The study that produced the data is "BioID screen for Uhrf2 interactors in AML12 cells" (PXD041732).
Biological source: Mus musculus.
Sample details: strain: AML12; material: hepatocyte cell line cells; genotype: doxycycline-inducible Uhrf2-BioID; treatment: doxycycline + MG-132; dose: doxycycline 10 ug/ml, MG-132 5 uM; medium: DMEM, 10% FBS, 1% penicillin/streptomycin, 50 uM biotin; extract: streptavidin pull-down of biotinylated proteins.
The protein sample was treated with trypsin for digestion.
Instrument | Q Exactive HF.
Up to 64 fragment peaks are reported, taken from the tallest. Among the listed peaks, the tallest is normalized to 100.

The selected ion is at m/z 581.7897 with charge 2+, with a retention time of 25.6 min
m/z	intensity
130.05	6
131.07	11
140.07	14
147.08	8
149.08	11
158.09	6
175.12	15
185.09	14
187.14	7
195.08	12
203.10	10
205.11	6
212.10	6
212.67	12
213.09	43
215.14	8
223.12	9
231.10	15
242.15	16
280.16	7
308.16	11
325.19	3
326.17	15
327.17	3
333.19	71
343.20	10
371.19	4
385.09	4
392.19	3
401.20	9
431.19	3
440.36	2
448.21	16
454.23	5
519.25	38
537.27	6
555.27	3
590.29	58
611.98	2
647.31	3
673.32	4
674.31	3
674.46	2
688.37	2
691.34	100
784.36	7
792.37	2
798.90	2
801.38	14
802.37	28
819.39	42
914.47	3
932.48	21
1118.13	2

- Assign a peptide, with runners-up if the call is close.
  ETLQTAADGTR
Confidence: confident
Other contenders: n/a

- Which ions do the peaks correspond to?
  691.34: y7
333.19: y3
590.29: y6
213.09: b2-H2O
819.39: y8
519.25: y5
802.37: y8-NH3
932.48: y9
242.15: internal LQ
448.21: y4
231.10: b2
175.12: y1
326.17: b3-H2O
801.38: y8-H2O
343.20: internal TLQ
203.10: a2
401.20: y8-H2O^2+
215.14: internal TL
187.14: internal TL-CO
158.09: y1-NH3
454.23: b4-H2O
673.32: y7-H2O
325.19: internal TLQ-H2O
914.47: y9-H2O
555.27: b5-H2O
674.31: y7-NH3
431.19: y4-NH3